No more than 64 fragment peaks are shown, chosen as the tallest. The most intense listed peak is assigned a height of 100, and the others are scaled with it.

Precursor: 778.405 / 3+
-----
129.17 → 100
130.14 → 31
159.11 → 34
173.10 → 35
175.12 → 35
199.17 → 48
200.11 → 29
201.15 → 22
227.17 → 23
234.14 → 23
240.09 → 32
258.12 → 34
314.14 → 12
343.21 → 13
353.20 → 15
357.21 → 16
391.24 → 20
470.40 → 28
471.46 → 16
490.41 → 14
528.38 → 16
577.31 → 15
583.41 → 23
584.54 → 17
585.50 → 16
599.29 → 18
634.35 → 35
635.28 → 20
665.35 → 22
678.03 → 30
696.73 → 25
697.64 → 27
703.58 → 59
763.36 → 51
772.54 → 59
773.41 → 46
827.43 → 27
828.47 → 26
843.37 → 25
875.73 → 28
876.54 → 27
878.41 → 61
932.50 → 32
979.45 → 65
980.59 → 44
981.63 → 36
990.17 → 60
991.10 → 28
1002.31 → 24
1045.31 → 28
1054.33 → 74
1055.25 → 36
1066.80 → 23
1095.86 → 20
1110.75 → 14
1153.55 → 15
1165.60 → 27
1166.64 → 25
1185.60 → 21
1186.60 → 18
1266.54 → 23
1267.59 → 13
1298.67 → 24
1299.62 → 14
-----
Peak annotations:
175.12,y1
391.24,y3
577.31,y5
634.35,y6
763.36,y7
878.41,y8
979.45,y9
1165.60,y10
1266.54,y11
932.50,y16++
990.17,y17++
1054.33,y18++
1110.75,y19++
227.17,b2
678.03,b11++
199.17,a2
470.40,b4 or b8++
490.41,y4 or y9++
583.41,b5 or y10++
772.54,precursor-H2O+++
159.11,imm W
980.59,y9 iso1
1166.64,y10 iso1
1267.59,y11 iso1
Hits: {"LLKDLIDKQTWTDEGSVSER": "99%"}
Monoisotopic mass: 2332.1911 Da
Share of listed intensity explained: 44%
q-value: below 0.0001
Protein: Endoplasmic reticulum aminopeptidase 1 (Erap1, Q9EQH2)
Location: 695-714
Order not shown by the fragments: L5-Q9, S16-V17, S18-E19

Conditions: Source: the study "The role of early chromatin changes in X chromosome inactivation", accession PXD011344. Taxonomy: Mus musculus. The sample: strain: TX1072 female embryonic stem cell line or derived clone; material: embryonic stem cell nuclear extract; extract: anti-FLAG immunoprecipitation, on-bead digest. The proteins had been digested by trypsin. How were the spectra acquired? On Orbitrap Fusion, using HCD. Fragments were measured at unit resolution, so match them within 0.5 m/z.